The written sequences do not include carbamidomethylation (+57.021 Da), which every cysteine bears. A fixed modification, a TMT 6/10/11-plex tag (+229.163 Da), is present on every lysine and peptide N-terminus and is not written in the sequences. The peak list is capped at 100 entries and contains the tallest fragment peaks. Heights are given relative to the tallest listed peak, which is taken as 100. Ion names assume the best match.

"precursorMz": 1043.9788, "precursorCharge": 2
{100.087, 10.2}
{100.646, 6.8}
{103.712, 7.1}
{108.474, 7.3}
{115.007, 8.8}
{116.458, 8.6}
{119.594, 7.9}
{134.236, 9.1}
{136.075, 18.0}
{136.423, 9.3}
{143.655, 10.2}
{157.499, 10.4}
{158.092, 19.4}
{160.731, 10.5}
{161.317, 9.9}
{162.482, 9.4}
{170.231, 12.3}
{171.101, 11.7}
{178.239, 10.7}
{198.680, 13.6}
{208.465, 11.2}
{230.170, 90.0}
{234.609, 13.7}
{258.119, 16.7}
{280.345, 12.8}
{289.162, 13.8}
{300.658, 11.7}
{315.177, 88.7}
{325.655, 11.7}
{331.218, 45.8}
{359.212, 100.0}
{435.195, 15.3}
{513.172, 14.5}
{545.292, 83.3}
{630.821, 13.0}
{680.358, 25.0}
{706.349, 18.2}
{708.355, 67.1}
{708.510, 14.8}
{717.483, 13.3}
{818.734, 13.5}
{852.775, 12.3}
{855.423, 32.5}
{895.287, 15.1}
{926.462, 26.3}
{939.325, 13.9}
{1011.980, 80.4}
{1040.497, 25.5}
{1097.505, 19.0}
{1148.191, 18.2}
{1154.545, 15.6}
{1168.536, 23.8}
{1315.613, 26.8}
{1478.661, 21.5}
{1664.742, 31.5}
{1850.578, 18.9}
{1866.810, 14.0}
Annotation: 359.212 [b(1) +E]; 545.292 [b(2) +W]; 708.355 [b(3) +Y]; 855.423 [b(4) +F]; 926.462 [b(5) +A]; 1040.497 [b(6) +N]; 1154.545 [b(7) +N]; 158.092 [y(1)-NH3]; 315.177 [y(3)-CH4SO]; 706.349 [y(6)-CH4SO]; 1097.505 [y(9)-CH4SO]; 1168.536 [y(10)-CH4SO]; 1315.613 [y(11)-CH4SO]; 1478.661 [y(12)-CH4SO]; 1664.742 [y(13)-CH4SO]; 331.218 [a(1)]; 680.358 [a(3)]; 1011.980 [prec-CH4SO++]; 136.075 [imm(Y)]; 230.170 [cleaved tag]
Top candidate: EWYFANNYIYDM[Oxidation]GR, 99%
Modified residues: oxidation on M12 | Theoretical neutral mass: 2085.9458 Da | Mass error: -1.3 ppm | Matched intensity: 66% | Cleavages seen: 7 of 13 | Stretches of unproven order: Y8-R14

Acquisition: Digestion protease: trypsin. Instrument: Orbitrap Fusion Lumos.